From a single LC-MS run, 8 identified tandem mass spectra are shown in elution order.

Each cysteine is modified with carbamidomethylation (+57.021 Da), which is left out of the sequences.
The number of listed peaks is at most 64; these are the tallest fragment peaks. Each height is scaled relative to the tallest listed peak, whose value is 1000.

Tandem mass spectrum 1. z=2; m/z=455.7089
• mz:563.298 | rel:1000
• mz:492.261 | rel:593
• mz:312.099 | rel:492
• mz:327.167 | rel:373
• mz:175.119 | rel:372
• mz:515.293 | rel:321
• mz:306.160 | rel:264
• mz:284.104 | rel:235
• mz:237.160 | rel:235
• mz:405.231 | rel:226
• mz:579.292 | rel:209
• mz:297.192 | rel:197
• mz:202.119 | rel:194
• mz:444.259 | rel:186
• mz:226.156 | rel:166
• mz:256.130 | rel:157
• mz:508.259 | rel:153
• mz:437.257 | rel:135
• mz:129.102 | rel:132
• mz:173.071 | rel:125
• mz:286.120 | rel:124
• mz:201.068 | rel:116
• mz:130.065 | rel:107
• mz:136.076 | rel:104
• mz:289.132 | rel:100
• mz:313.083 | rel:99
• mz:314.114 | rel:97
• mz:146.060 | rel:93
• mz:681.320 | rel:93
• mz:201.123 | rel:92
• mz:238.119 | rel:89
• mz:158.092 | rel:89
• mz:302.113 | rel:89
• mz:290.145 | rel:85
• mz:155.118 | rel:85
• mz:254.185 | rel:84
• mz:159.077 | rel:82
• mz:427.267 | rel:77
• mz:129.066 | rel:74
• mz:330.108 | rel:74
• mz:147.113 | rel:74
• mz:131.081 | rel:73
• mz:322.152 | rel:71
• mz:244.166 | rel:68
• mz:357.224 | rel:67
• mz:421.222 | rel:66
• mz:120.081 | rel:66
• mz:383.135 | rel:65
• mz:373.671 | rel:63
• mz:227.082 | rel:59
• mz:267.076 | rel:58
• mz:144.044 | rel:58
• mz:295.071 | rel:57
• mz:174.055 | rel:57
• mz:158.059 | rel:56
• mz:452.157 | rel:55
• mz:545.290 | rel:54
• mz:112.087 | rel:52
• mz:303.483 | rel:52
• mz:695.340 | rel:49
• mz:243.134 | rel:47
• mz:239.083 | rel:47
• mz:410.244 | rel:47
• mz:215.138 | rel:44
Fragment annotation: 175.119: y1; 306.160: y2; 405.231: y3; 492.261: y4; 579.292: y5; 158.092: y1-NH3; 289.132: y2-NH3; 238.119: y4-NH3++; 314.114: b2-H2O; 112.087: R-NH3 immonium
Assignment: EW(ox)SSVMR (prob. 98%)
Modifications: oxidation on W2; Matched intensity: 23%; Bond coverage: 5 of 6; Order not fixed by the main ion series: E1-W2

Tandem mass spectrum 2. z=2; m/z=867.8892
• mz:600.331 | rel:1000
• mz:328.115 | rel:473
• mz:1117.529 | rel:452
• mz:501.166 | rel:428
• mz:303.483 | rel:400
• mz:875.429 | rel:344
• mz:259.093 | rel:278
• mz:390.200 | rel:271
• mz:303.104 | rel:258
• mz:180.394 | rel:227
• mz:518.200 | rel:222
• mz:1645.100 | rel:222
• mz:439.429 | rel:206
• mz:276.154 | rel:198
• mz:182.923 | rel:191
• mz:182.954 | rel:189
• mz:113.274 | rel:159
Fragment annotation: 276.154: y2; 390.200: y3; 600.331: y5; 875.429: y7; 1117.529: y9; 303.104: b2; 501.166: b4-H2O; 259.093: internal-EE; 518.200: internal-NQM(ox)Q
Assignment: (ac)-MEESVNQM(ox)QPLNEK (prob. 90%)
Modifications: acetylation on the N-terminus and oxidation on M8; Matched intensity: 63%; Bond coverage: 6 of 13; Order not fixed by the main ion series: M1-E2, E3-V5, N6-Q7, M8-Q9, P10-L11, E13-K14

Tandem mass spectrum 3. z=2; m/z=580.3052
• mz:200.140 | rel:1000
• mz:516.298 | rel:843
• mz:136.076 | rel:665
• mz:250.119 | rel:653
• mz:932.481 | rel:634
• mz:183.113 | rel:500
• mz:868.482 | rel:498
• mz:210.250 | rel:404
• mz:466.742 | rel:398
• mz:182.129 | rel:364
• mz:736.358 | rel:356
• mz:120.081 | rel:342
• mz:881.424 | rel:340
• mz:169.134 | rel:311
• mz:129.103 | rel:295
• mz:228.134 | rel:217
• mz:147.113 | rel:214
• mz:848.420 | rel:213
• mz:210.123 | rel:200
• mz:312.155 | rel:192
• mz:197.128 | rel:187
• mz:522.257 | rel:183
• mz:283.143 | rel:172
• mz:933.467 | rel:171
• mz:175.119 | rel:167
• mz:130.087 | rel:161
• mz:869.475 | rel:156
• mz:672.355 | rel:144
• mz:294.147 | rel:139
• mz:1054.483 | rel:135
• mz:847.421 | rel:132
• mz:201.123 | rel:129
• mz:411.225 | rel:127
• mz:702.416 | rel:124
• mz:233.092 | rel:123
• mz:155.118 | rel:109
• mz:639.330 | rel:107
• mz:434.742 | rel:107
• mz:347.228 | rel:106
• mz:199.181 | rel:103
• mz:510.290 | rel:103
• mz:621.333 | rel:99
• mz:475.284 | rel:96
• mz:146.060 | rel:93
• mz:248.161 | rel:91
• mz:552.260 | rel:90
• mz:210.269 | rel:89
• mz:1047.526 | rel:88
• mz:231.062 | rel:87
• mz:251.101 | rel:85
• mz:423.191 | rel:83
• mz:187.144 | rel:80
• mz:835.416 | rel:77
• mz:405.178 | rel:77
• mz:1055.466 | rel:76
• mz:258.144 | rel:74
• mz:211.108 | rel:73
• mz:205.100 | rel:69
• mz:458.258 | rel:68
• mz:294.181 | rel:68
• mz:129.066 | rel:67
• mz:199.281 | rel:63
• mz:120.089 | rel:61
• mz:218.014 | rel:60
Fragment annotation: 147.113: y1; 294.147: y2; 423.191: y3; 522.257: y4; 621.333: y5; 736.358: y6; 835.416: y7; 932.481: y8; 466.742: y8++; 228.134: b2; 129.103: y1-H2O; 130.087: y1-NH3; 405.178: y3-H2O; 458.258: y4-CH4SO; 672.355: y6-CH4SO; 868.482: y8-CH4SO; 434.742: y8-CH4SO++; 210.123: b2-H2O; 211.108: b2-NH3; 200.140: a2; 312.155: internal-PVD; 411.225: internal-VPVD; 510.290: internal-PVDVV; 639.330: internal-PVDVVE
Assignment: QVPVDVVEM(ox)K (prob. 99%)
Modifications: oxidation on M9; Matched intensity: 42%; Bond coverage: 8 of 9; Order not fixed by the main ion series: Q1-V2

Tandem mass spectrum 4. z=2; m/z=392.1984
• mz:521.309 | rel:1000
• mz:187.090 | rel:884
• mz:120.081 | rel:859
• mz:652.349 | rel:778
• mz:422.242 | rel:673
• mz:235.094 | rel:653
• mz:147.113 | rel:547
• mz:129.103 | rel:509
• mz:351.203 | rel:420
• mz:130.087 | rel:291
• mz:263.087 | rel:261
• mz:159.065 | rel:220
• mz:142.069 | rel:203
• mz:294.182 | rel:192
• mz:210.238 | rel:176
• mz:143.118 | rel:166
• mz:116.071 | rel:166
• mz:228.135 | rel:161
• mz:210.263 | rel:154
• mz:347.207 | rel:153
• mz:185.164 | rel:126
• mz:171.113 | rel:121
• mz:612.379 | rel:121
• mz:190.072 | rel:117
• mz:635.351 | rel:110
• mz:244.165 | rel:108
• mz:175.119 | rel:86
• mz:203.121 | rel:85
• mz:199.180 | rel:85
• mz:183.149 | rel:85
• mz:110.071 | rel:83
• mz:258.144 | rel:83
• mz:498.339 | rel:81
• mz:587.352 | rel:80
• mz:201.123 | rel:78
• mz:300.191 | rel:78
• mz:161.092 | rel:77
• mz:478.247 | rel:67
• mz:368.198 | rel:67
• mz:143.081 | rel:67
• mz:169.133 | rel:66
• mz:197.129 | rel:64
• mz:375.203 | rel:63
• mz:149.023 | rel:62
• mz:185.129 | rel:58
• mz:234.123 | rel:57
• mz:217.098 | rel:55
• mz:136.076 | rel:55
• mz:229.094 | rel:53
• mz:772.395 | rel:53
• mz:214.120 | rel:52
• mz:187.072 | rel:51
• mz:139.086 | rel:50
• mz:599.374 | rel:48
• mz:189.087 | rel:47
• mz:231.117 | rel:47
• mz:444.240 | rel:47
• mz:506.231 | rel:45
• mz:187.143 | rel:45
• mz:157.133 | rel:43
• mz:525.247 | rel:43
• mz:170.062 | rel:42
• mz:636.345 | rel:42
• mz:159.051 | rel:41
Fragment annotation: 147.113: y1; 294.182: y2; 351.203: y3; 422.242: y4; 521.309: y5; 652.349: y6; 263.087: b2; 129.103: y1-H2O; 130.087: y1-NH3; 235.094: a2; 143.118: internal-VA-CO; 171.113: internal-VA; 203.121: internal-MV-CO; 228.135: internal-VAG; 231.117: internal-MV; 375.203: internal-VAGF; 120.081: F immonium
Assignment: MMVAGFK (prob. 99%)
Modifications: none; Matched intensity: 59%; Bond coverage: 6 of 6; Order not fixed by the main ion series: none

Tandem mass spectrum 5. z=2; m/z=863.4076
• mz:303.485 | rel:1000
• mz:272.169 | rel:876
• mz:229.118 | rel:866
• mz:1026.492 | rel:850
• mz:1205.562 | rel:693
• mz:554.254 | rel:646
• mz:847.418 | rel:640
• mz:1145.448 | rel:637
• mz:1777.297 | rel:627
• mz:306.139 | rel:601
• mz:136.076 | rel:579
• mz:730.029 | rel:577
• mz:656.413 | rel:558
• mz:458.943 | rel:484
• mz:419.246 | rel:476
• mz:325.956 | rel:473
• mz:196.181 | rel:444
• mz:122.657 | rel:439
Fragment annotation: 272.169: y2; 419.246: y3; 847.418: y7; 1205.562: y10; 229.118: b2; 136.076: Y immonium
Assignment: LDEYTQEEIDAFPR (prob. 90%)
Modifications: none; Matched intensity: 36%; Bond coverage: 5 of 13; Order not fixed by the main ion series: L1-D2, E3-Y4, T5-E7, E8-A11, P13-R14

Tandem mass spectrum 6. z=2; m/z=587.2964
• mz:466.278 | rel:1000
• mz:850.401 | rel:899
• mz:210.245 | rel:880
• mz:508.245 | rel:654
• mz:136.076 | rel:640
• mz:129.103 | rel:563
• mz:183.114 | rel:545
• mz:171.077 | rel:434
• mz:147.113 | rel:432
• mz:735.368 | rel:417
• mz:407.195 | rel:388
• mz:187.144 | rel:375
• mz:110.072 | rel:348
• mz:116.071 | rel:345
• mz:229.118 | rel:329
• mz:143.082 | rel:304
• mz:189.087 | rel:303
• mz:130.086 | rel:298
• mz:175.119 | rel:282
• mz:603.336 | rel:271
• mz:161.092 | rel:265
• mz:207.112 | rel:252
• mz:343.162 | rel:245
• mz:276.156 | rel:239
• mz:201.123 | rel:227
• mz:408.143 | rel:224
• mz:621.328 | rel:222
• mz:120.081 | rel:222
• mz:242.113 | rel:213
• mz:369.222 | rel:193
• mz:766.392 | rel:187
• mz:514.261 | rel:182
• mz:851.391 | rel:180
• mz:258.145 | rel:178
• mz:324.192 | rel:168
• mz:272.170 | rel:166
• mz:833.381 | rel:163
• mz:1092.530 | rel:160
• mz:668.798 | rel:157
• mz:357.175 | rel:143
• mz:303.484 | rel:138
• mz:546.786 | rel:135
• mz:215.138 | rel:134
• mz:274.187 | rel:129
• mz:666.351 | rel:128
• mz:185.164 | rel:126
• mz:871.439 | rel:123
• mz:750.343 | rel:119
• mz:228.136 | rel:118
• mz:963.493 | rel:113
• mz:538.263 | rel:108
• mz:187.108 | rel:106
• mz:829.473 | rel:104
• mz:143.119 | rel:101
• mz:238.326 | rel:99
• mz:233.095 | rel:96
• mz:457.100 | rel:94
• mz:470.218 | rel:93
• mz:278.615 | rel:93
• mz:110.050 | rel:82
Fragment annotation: 147.113: y1; 276.156: y2; 407.195: y3; 508.245: y4; 621.328: y5; 735.368: y6; 850.401: y7; 963.493: y8; 324.192: b3; 666.351: b6; 129.103: y1-H2O; 130.086: y1-NH3; 258.145: y2-H2O; 833.381: y7-NH3; 183.114: a2; 343.162: internal-LDN
Assignment: (pyro)-QVLDNLTMEK (prob. 99%)
Modifications: cyclisation to pyroglutamate on the N-terminus; Matched intensity: 35%; Bond coverage: 8 of 9; Order not fixed by the main ion series: Q1-V2
Probable second peptide in the scan: STAYEDYYYHPPPR (3+, m/z 586.93): 175.119: y1; 189.087: b2; 272.170: y2; 369.222: y3; 466.278: y4; 603.336: y5; 1092.530: y8

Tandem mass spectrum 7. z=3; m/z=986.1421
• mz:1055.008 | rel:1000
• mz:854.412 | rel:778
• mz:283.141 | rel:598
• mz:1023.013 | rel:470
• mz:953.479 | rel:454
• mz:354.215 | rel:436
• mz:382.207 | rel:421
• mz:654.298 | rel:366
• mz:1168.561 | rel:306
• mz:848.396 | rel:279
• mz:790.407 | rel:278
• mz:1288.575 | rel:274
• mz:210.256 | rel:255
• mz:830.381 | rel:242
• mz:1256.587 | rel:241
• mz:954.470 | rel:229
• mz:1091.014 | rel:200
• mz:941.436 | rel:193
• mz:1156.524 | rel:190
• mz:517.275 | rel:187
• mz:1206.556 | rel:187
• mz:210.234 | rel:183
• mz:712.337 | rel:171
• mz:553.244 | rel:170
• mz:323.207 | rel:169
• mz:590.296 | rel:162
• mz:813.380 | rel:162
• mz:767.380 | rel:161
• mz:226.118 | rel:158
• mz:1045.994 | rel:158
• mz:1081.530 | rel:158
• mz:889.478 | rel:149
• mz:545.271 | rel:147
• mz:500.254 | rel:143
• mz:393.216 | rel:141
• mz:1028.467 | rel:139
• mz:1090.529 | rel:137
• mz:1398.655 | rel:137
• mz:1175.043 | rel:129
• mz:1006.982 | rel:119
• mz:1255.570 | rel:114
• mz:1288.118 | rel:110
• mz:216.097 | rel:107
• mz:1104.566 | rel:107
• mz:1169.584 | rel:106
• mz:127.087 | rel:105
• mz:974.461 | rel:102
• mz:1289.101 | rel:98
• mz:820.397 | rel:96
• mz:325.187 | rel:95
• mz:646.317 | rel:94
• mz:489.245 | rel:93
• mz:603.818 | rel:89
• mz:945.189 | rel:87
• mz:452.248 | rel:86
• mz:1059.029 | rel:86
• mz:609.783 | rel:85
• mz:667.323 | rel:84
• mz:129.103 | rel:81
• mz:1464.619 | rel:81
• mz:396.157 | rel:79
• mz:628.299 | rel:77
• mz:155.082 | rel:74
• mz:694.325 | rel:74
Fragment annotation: 393.216: y3; 553.244: y4; 654.298: y5; 767.380: y6; 854.412: y7; 953.479: y8; 1081.530: y9; 1168.561: y10; 1055.008: y18++; 1090.529: y19++; 1206.556: y21++; 1288.118: y22++; 155.082: b2; 283.141: b3; 382.207: b4; 545.271: b5; 646.317: b6; 848.396: b8; 129.103: y1-H2O; 489.245: y4-CH4SO; 590.296: y5-CH4SO; 790.407: y7-CH4SO; 889.478: y8-CH4SO; 1104.566: y10-CH4SO; 1045.994: y18-H2O++; 628.299: b6-H2O; 830.381: b8-H2O; 127.087: a2; 354.215: a4; 517.275: a5; 820.397: a8; 216.097: internal-QS; 226.118: internal-PQ; 323.207: internal-PPK; 325.187: internal-PQV; 396.157: internal-YTM; 452.248: internal-PPKE; 712.337: internal-PPKEEM
Assignment: GPQVYTMAPPKEEMTQSQVSITCM(ox)VK (prob. 99%)
Modifications: oxidation on M24; Matched intensity: 68%; Bond coverage: 15 of 25; Order not fixed by the main ion series: G1-P2, P9-Q16, M24-K26

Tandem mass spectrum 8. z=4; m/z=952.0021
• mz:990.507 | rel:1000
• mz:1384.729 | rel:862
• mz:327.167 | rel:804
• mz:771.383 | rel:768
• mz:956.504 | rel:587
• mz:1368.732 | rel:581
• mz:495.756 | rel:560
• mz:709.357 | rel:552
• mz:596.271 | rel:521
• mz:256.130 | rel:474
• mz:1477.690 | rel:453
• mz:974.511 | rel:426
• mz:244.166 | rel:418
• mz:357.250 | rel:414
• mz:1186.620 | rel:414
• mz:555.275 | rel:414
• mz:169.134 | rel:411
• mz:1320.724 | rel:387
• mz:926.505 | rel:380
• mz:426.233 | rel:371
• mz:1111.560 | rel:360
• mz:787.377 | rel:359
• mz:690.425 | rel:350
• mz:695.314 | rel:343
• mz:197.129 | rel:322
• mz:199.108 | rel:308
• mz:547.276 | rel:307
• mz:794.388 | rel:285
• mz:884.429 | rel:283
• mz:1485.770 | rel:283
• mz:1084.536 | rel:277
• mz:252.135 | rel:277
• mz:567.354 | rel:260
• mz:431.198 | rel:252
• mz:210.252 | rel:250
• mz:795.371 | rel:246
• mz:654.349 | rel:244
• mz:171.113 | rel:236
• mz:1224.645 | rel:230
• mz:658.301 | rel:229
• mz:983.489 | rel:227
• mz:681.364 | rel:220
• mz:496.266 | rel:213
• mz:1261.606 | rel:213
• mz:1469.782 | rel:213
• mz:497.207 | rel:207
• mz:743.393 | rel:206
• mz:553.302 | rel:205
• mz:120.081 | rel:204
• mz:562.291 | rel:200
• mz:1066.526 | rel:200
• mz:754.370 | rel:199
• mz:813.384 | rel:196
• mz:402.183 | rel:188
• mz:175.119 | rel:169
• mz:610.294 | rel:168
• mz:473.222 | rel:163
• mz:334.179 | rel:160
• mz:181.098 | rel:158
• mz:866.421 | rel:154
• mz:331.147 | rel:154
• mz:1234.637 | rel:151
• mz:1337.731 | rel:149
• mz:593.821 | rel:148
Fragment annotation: 175.119: y1; 695.314: y6; 794.388: y7; 990.507: y9; 495.756: y9++; 1186.620: y11; 593.821: y11++; 1384.729: y13; 1485.770: y14; 743.393: y14++; 1234.637: y24++; 331.147: b3; 402.183: b4; 473.222: b5; 658.301: b7; 771.383: b8; 1111.560: b12; 1224.645: b13; 1337.731: b14; 926.505: y9-CH4SO; 1320.724: y13-CH4SO; 431.198: internal-PTMT; 553.302: internal-PDGLAV; 567.354: internal-PATALL
Assignment: AMQAAGQIPATALLPTMTPDGLAVTPTPVPVVGSQM(ox)TR (prob. 90%)
Modifications: oxidation on M36; Matched intensity: 39%; Bond coverage: 15 of 37; Order not fixed by the main ion series: A1-Q3, G6-Q7, P9-A12, P15-V24, P26-T27, P28-V29, P30-V31, G33-T37

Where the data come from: Source organism: Homo sapiens. Digestion enzyme: trypsin. Mass spectrometer LTQ Orbitrap, fragmentation HCD.